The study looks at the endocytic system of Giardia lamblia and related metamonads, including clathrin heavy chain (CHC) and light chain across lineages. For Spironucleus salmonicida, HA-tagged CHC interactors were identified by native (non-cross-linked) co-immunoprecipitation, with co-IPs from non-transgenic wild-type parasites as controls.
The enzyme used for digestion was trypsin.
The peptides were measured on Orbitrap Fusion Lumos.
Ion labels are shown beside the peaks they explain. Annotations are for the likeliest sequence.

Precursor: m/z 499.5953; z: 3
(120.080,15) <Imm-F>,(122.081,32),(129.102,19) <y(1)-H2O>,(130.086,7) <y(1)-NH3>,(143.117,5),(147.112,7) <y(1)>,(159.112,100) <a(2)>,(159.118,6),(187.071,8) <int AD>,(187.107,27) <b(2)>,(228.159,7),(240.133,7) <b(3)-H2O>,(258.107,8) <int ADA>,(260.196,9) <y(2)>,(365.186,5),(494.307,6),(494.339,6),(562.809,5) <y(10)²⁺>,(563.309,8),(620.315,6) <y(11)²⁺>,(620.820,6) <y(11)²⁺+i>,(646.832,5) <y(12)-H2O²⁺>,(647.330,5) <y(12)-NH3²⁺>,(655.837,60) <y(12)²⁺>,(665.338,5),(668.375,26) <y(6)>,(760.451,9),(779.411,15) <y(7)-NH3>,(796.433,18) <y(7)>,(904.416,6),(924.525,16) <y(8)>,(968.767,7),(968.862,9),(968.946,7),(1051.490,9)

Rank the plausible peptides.
1. SVADAEKQGGFFIK - very strong

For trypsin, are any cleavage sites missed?
1 skipped, after K7.